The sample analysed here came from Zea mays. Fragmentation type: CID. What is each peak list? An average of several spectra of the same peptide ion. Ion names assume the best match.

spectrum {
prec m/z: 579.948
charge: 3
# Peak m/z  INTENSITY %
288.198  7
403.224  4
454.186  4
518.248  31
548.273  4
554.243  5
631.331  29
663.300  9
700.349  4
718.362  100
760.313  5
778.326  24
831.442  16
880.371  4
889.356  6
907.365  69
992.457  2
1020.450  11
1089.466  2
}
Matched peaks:
- y2, 288.198
- y3, 403.224
- b9 2+, 454.186
- y4, 518.248
- b6, 548.273
- b11 2+, 554.243
- y5, 631.331
- b7, 663.300
- y6-H2O, 700.349
- y6, 718.362
- b8-H2O, 760.313
- b8, 778.326
- y7, 831.442
- b9-H2O, 889.356
- b9, 907.365
- a10, 992.457
- b10, 1020.450
- b11-H2O, 1089.466
Rank 1: KGFGGTDDEISLDDIR
Estimated confidence: 99%
PTMs: none
Formula: C73H116N20O29
Explained intensity: 99%
Backbone bonds with an ion: 9 of 15
Order not fixed by the main ion series: K1-T6, I15-R16